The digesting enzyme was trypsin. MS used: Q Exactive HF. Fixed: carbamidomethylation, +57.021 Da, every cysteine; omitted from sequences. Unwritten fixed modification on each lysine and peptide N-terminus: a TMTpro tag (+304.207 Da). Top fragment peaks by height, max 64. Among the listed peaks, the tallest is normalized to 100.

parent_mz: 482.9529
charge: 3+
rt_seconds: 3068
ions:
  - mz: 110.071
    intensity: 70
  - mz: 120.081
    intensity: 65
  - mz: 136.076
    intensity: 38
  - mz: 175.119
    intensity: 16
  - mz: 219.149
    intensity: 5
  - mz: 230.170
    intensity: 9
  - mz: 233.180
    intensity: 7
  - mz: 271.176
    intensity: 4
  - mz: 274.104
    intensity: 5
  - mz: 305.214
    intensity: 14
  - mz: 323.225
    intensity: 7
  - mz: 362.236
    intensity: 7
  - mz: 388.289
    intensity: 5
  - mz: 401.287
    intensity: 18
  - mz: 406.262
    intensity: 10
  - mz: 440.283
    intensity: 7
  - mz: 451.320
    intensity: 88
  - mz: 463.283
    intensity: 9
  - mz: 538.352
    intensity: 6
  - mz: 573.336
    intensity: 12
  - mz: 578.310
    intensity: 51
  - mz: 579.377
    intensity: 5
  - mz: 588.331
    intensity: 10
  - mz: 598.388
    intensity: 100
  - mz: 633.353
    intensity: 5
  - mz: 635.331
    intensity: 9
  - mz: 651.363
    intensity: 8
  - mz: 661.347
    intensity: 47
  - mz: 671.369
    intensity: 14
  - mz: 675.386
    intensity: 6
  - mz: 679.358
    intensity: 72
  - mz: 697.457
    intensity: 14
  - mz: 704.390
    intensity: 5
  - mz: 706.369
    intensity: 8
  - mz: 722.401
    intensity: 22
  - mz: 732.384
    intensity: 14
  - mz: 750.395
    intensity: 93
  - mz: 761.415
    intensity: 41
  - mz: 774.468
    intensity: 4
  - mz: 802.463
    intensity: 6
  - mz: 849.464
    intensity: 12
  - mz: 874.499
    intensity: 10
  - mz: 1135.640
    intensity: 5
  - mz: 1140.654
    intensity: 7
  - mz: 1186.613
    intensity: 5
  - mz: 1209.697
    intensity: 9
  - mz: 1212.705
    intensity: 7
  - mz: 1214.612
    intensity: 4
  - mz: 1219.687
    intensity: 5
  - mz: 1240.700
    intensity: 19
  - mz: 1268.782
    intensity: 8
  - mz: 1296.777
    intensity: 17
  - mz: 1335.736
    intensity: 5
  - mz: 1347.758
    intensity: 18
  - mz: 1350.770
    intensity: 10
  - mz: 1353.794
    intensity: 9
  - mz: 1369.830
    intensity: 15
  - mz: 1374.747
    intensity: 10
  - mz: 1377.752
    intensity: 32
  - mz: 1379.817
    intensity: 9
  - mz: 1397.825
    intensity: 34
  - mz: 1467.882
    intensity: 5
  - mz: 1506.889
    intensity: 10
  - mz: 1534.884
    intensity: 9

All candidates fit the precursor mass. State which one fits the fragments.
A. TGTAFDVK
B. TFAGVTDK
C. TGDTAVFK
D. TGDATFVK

TGDTAVFK, option C. How many b and y ions does each candidate match? 3 for A, 2 for B, 9 for C and 6 for D.

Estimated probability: 99%
Identified fragments:
120.081 → imm(F)
274.104 → int GDT
305.214 → tag ion
406.262 → b1
451.320 → y1
463.283 → b2
578.310 → b3
598.388 → y2
651.363 → a4
661.347 → b4-H2O
679.358 → b4
697.457 → y3
722.401 → a5
732.384 → b5-H2O
750.395 → b5
849.464 → b6